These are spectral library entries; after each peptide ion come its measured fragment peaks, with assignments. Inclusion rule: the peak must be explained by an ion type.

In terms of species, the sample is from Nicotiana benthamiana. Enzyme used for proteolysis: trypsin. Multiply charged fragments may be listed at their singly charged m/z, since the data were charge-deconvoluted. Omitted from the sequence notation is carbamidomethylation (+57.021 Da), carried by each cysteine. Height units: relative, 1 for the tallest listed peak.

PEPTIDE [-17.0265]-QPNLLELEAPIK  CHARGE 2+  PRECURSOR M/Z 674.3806
<peaks>
101.071  0.08 "imm Q",
102.055  0.05 "imm E",
129.102  0.19 "y1-H2O",
130.086  0.10 "y1-NH3",
147.113  0.24 "y1",
183.149  0.07 "internal PI-CO",
199.180  0.11 "internal LL-CO",
200.139  0.15 "internal NL-CO",
209.092  0.06 "b2",
211.144  0.07 "internal PI",
212.103  0.05 "internal PN",
227.175  0.10 "internal LL",
228.134  0.07 "internal NL",
243.134  0.05 "internal LE",
260.197  0.07 "y2",
323.135  1.00 "b3",
341.218  0.04 "internal NLL",
357.249  0.40 "y3",
408.224  0.59 "a4",
428.287  0.26 "y4",
436.219  0.47 "b4",
549.304  0.11 "b5",
557.329  0.11 "y5",
670.412  0.33 "y6",
678.346  0.06 "b6",
781.446  0.10 "y7-H2O",
791.431  0.04 "b7",
799.456  0.70 "y7",
912.539  0.60 "y8"
</peaks>
Conf.: almost certain, 99%

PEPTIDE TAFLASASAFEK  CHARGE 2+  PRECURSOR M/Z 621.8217
<peaks>
120.081  0.74 "imm F",
129.102  0.09 "y1-H2O",
145.097  0.33 "a2",
147.113  0.11 "y1",
157.134  0.06 "internal LA-CO",
173.092  0.41 "b2",
185.128  0.09 "internal LA",
233.165  0.25 "internal FL-CO",
261.159  0.16 "internal FL",
317.145  0.06 "internal ASAS",
320.160  0.48 "b3",
332.196  0.07 "internal AFL",
423.225  0.11 "y3",
433.245  0.06 "b4",
494.261  0.05 "y4",
581.294  0.13 "y5",
652.332  0.12 "y6",
739.362  0.51 "y7",
810.399  1.00 "y8",
923.483  0.50 "y9",
1070.550  0.31 "y10"
</peaks>
Conf.: almost certain, 99%